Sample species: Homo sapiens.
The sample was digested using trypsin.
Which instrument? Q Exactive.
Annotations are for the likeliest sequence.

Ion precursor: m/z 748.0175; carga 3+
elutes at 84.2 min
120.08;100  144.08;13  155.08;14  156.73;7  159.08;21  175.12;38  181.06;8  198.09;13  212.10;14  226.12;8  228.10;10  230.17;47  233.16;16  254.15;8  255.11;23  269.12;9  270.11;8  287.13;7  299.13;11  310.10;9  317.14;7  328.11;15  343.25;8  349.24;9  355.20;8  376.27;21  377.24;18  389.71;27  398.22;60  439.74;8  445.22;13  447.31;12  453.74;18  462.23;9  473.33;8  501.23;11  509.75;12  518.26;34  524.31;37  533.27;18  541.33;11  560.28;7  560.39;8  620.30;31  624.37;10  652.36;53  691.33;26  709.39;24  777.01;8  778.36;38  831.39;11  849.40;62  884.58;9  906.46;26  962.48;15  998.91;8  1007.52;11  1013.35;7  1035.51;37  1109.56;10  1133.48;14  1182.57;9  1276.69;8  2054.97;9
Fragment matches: 120.08: immonium F, 159.08: int AS, 175.12: y1, 230.17: tag ion, 287.13: y2-NH3, 317.14: int ASAS, 349.24: a1, 377.24: b1, 462.23: y4, 518.26: int QEFL, 524.31: b2, 533.27: y5, 620.30: y6, 624.37: a3, 652.36: b3, 691.33: y7, 709.39: b4, 831.39: y9-H2O, 849.40: y9, 906.46: b6-H3PO4, 962.48: y10, 1035.51: b7-H3PO4, 1109.56: y11, 1133.48: b7, 1182.57: b8-H3PO4
Interpretation: [TMT6plex]-FFQGS[Phospho]QEFLASASASAER
Posterior probability: 99%
Theoretical neutral mass: 2241.0306 Da; Precursor error: +0.0 ppm; Bond coverage: 12 of 17; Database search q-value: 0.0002; Protein's organism: Homo sapiens; Residues whose order the peaks leave open: S5-E7, A10-S11, S15-E17